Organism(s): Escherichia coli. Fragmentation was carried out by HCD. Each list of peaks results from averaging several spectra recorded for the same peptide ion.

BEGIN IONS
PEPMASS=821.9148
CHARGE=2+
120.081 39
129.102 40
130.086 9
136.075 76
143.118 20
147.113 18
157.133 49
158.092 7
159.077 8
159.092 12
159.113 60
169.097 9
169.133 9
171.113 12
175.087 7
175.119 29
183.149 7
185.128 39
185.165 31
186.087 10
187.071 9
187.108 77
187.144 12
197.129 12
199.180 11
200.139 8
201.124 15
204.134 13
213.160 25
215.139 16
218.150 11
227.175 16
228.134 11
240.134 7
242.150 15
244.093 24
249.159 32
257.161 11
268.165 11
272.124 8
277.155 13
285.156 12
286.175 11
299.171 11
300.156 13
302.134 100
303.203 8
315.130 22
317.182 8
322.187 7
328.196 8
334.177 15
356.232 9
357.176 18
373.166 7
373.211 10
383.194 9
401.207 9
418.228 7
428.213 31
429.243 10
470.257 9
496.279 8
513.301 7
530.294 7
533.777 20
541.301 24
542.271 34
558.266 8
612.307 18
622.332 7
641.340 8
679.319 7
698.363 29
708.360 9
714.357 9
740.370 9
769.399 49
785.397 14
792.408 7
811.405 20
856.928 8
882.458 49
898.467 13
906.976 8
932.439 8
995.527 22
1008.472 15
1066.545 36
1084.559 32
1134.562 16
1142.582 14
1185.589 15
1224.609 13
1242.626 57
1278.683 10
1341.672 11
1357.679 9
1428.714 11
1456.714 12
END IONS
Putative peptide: SVDVGTWI[Oxidation]AGVGYRF (prob. 99%)
Elemental formula: C76H111N19O22
Calculated mass: 1641.8151 Da
Matched intensity: 38%
Protein: Outer membrane protein X (ompX, P0A917)
Protein positions: 157-171
Order not shown by the fragments: S1-V2, G5-T6, G12-Y13, R14-F15
Explained peaks: 120.081 imm. F, 136.075 imm. Y, 159.092 imm. W, 159.113 a2, 169.097 b2-H2O, 187.108 b2, 228.134 internal AGV, 272.124 internal DVG, 285.156 internal AGVG, 302.134 b3, 322.187 y2, 373.166 internal DVGT, 373.211 a4, 383.194 b4-H2O, 401.207 b4, 542.271 y4, 641.340 y5, 698.363 y6, 769.399 y7, 898.467 y8, 1084.559 y9, 1224.609 y11-H2O, 1242.626 y11, 1456.714 y13